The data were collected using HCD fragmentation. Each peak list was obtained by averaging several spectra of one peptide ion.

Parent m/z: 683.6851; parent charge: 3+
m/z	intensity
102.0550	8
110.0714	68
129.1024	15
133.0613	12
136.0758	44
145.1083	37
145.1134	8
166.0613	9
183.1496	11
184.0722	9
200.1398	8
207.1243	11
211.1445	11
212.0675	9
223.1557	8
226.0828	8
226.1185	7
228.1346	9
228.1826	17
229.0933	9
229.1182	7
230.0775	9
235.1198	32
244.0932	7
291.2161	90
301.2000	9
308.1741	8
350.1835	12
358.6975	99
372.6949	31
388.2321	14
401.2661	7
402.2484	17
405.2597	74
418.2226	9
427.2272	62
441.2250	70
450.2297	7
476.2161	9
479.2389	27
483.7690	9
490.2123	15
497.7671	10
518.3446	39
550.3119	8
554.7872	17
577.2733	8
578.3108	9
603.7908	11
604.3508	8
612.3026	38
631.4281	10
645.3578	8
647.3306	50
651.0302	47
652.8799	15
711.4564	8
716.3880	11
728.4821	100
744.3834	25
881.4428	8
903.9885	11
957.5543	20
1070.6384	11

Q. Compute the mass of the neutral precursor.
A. The calculation (m/z − 1.00728) × 3 returns 2048.033 Da.

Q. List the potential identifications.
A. {"[iTRAQ4plex]-YGNVS[Phospho]PHINDPLINK[iTRAQ4plex]": "99%"}

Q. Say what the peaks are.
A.
291.2161: y(1)
405.2597: y(2)
518.3446: y(3)
631.4281: y(4)
728.4821: y(5)
957.5543: y(7)
1070.6384: y(8)
604.3508: y(9)^2
652.8799: y(10)^2
308.1741: b(1)
479.2389: b(3)
578.3108: b(4)
490.2123: b(7)^2
388.2321: y(2)-NH3
711.4564: y(5)-NH3
647.3306: b(5)-H3PO4
744.3834: b(6)-H3PO4
881.4428: b(7)-H3PO4
441.2250: b(7)-H3PO4^2
497.7671: b(8)-H3PO4^2
554.7872: b(9)-H3PO4^2
612.3026: b(10)-H3PO4^2
550.3119: a(4)
651.0302: precursor-H3PO4^3
183.1496: int PL-CO
200.1398: int IN-CO
207.1243: int PH-CO
211.1445: int PL
228.1346: int IN
230.0775: int ND
235.1198: int PH
577.2733: int PHIND
110.0714: imm H
136.0758: imm Y
145.1083: whole tag

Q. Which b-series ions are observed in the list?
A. b1, b3, b4 and b7.

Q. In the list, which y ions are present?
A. y1, y2, y3, y4, y5, y7, y8, y9 and y10.